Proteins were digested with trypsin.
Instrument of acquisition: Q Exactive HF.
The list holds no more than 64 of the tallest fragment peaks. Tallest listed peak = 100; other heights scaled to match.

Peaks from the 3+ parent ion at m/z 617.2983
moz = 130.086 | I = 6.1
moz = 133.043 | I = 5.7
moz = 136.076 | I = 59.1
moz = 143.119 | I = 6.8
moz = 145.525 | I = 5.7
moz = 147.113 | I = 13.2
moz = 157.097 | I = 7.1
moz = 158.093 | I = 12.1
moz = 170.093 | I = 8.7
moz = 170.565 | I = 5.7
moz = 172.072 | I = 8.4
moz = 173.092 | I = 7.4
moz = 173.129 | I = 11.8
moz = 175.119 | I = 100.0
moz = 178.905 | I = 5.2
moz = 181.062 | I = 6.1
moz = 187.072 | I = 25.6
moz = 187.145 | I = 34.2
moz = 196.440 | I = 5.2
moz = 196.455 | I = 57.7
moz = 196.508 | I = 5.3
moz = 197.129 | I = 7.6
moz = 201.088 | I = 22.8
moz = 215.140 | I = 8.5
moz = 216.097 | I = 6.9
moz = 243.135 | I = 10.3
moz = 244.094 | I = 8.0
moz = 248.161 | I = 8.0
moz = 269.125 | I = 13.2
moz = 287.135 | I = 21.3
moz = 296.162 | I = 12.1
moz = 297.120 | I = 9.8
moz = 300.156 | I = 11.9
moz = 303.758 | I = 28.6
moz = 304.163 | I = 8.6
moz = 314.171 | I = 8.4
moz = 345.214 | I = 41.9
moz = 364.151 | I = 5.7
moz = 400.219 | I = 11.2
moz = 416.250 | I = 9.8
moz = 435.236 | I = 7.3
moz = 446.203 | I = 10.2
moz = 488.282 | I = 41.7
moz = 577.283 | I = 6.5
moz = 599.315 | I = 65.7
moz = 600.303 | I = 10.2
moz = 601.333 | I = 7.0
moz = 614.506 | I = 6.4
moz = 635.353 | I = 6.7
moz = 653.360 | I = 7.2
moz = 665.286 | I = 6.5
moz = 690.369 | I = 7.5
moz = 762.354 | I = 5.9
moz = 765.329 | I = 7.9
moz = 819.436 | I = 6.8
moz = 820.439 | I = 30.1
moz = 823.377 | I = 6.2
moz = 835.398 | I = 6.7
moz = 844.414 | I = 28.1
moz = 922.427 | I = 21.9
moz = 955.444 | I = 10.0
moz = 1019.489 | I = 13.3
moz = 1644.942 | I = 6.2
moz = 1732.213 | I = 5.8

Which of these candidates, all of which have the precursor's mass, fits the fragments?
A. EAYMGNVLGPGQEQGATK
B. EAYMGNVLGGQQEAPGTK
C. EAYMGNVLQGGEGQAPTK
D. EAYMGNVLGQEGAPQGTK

C
The matched b and y ions number 5 for A, 5 for B, 9 for C and 6 for D.

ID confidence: 99%
Fragment matches: y1 = 147.113 | y2 = 248.161 | y3 = 345.214 | y4 = 416.250 | y6 = 601.333 | y9 = 844.414 | b2 = 201.088 | b3 = 364.151 | b7 = 765.329 | y1-NH3 = 130.086 | y10-NH3 = 955.444 | a2 = 173.092 | internal GGE = 244.094 | imm(Y) = 136.076